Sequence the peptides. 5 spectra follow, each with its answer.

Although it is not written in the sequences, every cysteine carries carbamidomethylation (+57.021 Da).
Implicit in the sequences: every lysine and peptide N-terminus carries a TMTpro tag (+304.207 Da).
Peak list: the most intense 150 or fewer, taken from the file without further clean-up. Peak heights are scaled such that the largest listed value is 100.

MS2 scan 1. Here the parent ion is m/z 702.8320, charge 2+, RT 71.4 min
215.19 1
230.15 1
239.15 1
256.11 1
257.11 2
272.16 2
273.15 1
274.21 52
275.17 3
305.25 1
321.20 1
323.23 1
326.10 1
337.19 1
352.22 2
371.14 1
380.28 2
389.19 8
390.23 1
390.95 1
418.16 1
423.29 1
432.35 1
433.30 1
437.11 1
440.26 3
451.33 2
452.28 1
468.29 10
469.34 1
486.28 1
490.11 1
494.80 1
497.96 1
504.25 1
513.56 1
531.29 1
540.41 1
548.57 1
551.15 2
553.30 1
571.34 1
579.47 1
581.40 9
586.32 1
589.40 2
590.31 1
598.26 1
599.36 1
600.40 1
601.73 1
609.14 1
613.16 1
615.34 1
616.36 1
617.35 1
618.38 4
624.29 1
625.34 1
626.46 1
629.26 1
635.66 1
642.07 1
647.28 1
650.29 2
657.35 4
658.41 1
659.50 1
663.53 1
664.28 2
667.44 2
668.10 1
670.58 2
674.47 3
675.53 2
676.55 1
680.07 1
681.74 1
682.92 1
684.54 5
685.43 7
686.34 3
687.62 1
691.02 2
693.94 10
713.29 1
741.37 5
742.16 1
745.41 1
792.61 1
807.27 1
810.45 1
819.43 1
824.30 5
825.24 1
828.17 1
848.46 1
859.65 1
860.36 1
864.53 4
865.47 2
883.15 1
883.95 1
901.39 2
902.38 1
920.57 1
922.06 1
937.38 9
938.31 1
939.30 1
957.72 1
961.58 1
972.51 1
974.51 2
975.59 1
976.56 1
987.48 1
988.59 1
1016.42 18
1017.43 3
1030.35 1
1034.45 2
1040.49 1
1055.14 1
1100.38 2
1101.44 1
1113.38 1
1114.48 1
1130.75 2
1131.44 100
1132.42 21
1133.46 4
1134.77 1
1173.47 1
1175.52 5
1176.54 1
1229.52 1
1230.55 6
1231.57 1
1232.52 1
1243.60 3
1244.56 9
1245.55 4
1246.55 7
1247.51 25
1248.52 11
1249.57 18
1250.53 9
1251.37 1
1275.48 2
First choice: YLCCDDVR (99%)
Assigned peaks:
* 274.21 = y2
* 389.19 = y3
* 824.30 = y6
* 937.38 = y7
* 468.29 = b1
* 581.40 = b2
* 741.37 = b3
* 901.39 = b4
* 1016.42 = b5
* 1131.44 = b6
* 1230.55 = b7
* 257.11 = y2-NH3
* 440.26 = a1
* 693.94 = precursor-H2O(2+)
* 390.23 = y3 M+1
* 469.34 = b1 M+1
* 825.24 = y6 M+1
* 902.38 = b4 M+1
* 938.31 = y7 M+1
* 1017.43 = b5 M+1
* 1132.42 = b6 M+1
* 1231.57 = b7 M+1

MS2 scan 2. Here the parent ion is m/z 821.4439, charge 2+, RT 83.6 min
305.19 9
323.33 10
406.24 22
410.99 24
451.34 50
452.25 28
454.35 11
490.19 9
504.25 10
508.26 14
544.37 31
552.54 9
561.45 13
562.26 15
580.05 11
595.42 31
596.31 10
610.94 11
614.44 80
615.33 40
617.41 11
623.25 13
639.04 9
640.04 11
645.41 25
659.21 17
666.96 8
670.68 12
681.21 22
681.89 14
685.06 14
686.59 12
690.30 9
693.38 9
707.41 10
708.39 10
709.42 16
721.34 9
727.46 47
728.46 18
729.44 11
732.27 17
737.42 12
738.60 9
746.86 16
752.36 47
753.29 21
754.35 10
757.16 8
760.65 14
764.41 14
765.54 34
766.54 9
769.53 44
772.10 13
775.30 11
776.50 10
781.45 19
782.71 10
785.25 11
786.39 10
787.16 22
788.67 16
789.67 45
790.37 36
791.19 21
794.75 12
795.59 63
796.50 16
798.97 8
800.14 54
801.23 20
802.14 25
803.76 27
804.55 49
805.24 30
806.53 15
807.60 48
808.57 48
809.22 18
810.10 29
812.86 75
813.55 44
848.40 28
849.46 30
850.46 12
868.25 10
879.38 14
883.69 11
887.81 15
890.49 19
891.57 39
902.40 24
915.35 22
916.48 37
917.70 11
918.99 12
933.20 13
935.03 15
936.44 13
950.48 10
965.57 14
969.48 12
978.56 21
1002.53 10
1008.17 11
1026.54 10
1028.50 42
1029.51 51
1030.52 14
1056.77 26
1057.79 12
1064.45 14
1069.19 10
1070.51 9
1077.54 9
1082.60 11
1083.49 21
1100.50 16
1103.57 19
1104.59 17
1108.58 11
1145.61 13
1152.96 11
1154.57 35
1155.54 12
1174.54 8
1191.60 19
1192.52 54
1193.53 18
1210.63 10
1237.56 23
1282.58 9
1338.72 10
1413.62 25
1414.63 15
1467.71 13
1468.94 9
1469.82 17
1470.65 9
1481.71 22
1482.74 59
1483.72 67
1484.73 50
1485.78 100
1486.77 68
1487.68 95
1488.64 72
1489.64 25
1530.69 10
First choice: TCGEYIYK (90%)
Assigned peaks:
* 451.34 = y1
* 614.44 = y2
* 727.46 = y3
* 890.49 = y4
* 406.24 = b1
* 623.25 = b3
* 752.36 = b4
* 915.35 = b5
* 1028.50 = b6
* 1191.60 = b7
* 709.42 = y3-H2O
* 1002.53 = y5-NH3
* 595.42 = a3
* 615.33 = y2 M+1
* 728.46 = y3 M+1
* 753.29 = b4 M+1

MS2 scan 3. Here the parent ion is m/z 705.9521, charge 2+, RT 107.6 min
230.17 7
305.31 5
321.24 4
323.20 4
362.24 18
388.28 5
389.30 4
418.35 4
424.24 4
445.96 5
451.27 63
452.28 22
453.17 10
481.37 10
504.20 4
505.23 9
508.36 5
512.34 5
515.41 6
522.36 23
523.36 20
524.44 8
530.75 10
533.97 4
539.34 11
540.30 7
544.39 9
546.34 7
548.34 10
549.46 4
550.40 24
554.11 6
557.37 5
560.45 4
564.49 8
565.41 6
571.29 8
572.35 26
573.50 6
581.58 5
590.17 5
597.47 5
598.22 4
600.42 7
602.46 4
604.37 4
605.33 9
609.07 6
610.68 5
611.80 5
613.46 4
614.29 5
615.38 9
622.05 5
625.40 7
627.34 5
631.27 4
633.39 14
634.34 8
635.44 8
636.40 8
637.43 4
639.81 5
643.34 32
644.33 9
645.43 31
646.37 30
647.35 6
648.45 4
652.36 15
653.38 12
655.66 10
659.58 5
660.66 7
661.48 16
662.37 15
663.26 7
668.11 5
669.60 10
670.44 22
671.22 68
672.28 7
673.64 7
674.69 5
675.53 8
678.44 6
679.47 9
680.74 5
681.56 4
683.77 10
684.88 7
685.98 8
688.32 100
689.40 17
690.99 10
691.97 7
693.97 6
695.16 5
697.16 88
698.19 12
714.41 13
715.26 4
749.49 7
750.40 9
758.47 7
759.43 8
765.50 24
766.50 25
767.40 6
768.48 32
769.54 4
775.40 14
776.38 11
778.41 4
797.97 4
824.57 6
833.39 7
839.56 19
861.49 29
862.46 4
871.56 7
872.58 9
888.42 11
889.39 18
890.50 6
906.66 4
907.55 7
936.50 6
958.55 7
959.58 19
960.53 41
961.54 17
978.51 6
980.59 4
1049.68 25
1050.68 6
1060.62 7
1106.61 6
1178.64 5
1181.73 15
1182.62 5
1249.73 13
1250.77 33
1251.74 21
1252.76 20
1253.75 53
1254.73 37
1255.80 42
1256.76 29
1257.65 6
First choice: GPLAAFVK (99%)
Assigned peaks:
* 451.27 = y1
* 550.40 = y2
* 768.48 = y4
* 839.56 = y5
* 1049.68 = y7
* 362.24 = b1
* 572.35 = b3
* 643.34 = b4
* 714.41 = b5
* 861.49 = b6
* 960.53 = b7
* 679.47 = y3-H2O
* 625.40 = b4-H2O
* 544.39 = a3
* 615.38 = a4
* 697.16 = precursor-H2O(2+)
* 452.28 = y1 M+1
* 573.50 = b3 M+1
* 644.33 = b4 M+1
* 715.26 = b5 M+1
* 769.54 = y4 M+1
* 862.46 = b6 M+1
* 961.54 = b7 M+1
* 1050.68 = y7 M+1

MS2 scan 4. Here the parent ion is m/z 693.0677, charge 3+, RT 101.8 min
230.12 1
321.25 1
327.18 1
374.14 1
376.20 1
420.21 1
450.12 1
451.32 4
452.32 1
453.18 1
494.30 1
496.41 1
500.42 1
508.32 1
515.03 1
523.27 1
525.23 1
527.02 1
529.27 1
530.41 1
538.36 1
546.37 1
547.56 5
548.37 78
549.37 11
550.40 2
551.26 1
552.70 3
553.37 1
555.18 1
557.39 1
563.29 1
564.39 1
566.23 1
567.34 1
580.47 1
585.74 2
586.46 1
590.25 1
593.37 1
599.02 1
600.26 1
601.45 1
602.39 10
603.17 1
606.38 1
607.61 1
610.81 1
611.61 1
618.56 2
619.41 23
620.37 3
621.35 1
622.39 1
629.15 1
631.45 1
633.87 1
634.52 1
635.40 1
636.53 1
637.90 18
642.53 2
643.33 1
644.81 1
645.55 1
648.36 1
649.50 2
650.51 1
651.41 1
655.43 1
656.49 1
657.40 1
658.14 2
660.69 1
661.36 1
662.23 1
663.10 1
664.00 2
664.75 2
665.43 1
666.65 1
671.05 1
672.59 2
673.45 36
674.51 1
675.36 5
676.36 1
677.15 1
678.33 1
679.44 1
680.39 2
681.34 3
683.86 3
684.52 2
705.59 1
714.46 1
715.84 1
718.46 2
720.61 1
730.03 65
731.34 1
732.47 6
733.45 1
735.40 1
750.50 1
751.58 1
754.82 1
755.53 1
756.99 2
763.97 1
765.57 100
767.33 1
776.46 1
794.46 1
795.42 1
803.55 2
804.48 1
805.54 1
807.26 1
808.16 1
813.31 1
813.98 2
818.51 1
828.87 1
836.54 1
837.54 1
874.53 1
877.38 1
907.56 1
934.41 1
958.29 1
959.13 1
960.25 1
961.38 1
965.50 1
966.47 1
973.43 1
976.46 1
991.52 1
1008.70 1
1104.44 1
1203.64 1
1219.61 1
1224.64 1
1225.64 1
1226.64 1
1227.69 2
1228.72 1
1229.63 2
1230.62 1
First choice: SGDGANAGGLVAAIAPK (99%)
Assigned peaks:
* 451.32 = y1
* 548.37 = y2
* 619.41 = y3
* 732.47 = y4
* 803.55 = y5
* 552.70 = b10(2+)
* 637.90 = b12(2+)
* 673.45 = b13(2+)
* 730.03 = b14(2+)
* 765.57 = b15(2+)
* 675.36 = b5-NH3
* 602.39 = b11(2+) or y3-NH3
* 452.32 = y1 M+1
* 549.37 = y2 M+1
* 620.37 = y3 M+1
* 676.36 = b5-NH3 M+1
* 733.45 = y4 M+1
* 804.48 = y5 M+1

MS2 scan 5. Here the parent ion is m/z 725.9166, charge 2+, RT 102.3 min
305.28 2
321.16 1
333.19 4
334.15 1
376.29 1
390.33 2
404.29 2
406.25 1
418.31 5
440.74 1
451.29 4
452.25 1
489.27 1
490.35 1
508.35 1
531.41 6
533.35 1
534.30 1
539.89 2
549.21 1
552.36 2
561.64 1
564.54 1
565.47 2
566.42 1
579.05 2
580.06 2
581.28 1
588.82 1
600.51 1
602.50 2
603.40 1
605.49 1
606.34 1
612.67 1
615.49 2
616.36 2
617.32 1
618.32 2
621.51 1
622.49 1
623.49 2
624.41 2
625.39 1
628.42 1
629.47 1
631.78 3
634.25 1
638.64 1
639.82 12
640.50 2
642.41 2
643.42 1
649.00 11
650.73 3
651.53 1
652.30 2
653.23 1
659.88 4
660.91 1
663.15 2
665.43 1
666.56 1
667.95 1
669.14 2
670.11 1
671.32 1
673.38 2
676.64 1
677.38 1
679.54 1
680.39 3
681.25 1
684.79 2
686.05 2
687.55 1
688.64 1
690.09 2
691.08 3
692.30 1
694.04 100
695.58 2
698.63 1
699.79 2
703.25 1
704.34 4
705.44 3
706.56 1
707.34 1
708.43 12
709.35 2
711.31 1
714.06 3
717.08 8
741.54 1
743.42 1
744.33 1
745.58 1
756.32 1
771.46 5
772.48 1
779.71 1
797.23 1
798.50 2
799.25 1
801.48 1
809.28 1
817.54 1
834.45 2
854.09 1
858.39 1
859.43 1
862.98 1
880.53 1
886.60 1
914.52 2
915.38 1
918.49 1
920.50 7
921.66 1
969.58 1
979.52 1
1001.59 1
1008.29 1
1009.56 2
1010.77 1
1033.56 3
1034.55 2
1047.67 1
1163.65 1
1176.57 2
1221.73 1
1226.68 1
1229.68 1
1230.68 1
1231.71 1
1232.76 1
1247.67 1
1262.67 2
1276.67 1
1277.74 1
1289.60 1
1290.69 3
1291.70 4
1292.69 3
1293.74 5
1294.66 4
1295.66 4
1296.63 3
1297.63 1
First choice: LM(+15.99)DEAVLALR (90%)
Assigned peaks:
* 771.46 = y7
* 1033.56 = y9
* 418.31 = b1
* 680.39 = b3
* 652.30 = a3
* 717.08 = precursor-H2O(2+)
* 681.25 = b3 M+1
* 772.48 = y7 M+1
* 1034.55 = y9 M+1

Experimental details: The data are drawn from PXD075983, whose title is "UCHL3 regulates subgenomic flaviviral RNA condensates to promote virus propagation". The material is from Homo sapiens. Recorded for this sample: strain: HEK293; material: streptavidin pulldown of cell lysate; extract: biotinylated proteins (BASU proximity labelling, streptavidin enrichment); mixed conditions: ZIKV sfRNA-BoxB or control RNA motif, Zika virus or mock infection. The proteins underwent trypsin digestion. The spectra come from Q Exactive HF, and fragmentation was by CID. Low-resolution MS/MS; allow 0.5 m/z on fragment masses.